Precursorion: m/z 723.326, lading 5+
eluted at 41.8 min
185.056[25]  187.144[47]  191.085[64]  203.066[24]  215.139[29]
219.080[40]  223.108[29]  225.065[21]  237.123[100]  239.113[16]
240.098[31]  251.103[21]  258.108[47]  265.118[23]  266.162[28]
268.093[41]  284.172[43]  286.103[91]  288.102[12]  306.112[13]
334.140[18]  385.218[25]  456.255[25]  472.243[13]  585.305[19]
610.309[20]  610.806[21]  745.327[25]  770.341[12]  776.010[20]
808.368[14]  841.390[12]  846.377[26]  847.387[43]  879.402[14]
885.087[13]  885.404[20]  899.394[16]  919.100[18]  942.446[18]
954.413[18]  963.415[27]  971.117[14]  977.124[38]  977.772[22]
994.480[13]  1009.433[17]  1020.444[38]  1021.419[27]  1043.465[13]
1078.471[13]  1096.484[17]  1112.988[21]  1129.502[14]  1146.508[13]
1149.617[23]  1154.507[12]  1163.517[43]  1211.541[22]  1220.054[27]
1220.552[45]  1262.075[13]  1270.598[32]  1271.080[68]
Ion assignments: y2 +HK (284.17) | y3 +T (385.22) | y4 +A (456.26) | y5 +E (585.31) | y6 +C[Carbamidomethyl] (745.33) | y7 +T (846.38) | y8 +Y (1009.43) | y9 +S (1096.48) | y16++ (1020.44) | y17++ +K[Carbamidomethyl] (1112.99) | y18++ +T (1163.52) | y18+++ (776.01) | y19++ +L (1220.05) | y20++ +T (1270.60) | y20+++ (847.39) | y21+++ +L (885.09) | b2 +DS (203.07) | y2-H2O (266.16) | y9-H2O (1078.47) | y15-NH3++ (954.41) | y18-H2O++ (1154.51) | y19-NH3++ (1211.54) | y20-NH3++ (1262.08) | b2-H2O (185.06) | b3-H2O (286.10) | internal SMS-H2O (288.10) | internal SMS (306.11) | y19++ isotope (1220.55)
Proposed peptide: DSTYSMSSTLTLTK[Carbamidomethyl]DEYERHNSYTC[Carbamidomethyl]EATHK
Estimated confidence: moderate, 75%
Also possible: DSTYSMSSTLTLTKDEYERH[Carbamidomethyl]NSYTC[Carbamidomethyl]EATHK (very low, 5%); anything else (very low, 20%)

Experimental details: The sample was digested using trypsin. The instrument in this experiment was Q Exactive; ions were fragmented by HCD.